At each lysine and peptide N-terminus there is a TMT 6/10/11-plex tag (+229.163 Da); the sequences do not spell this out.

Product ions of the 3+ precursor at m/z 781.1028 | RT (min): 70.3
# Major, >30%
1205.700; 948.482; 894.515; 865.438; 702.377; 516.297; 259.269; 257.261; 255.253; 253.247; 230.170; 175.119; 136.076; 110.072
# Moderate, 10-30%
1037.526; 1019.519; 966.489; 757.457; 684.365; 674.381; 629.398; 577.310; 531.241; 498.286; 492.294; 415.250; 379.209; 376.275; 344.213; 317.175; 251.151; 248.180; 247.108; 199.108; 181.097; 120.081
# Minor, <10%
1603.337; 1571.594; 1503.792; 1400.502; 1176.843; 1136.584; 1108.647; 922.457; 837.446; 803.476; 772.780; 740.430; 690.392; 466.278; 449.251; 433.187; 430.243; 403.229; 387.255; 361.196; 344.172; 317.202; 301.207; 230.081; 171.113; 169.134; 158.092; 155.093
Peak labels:
175.12,y1
403.23,y3
629.40,y5
757.46,y6
894.52,y7
1108.65,y9
1205.70,y10
344.21,b1
415.25,b2
516.30,b3
702.38,b4
865.44,b5
966.49,b6
1037.53,b7
1136.58,b8
158.09,y1-NH3
740.43,y6-NH3
498.29,b3-H2O
684.37,b4-H2O
948.48,b6-H2O
1019.52,b7-H2O
387.26,a2
674.38,a4
837.45,a5
171.11,internal-AV
181.10,internal-PT-H2O
199.11,internal-PT
251.15,internal-IH
379.21,internal-IHQ
449.25,internal-PTIH
492.29,internal-IHQI
577.31,internal-PTIHQ
690.39,internal-PTIHQI
110.07,imm H
136.08,imm Y
230.17,whole tag
Candidates:
1. NATWYTAVPTIHQIILDR - 99%
Formula: C105[13C]4H170N27[15N]O29
Calculated monoisotopic mass: 2340.2793 Da
Error: +3.1 ppm
Share of listed intensity explained: 65%
Backbone bonds with an ion: 14 of 17
Neutral mass: 2340.287 Da
Stretches of unproven order: T10-I11, L16-D17

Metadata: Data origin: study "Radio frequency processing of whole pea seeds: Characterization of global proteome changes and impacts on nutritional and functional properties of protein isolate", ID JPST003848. Organism(s): Lathyrus oleraceus subsp. oleraceus. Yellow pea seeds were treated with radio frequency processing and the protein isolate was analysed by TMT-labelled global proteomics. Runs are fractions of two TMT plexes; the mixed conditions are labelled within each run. Recorded for this sample: material: seed protein isolate. Digestion protease: trypsin. Tandem mass spectra were obtained on Q Exactive.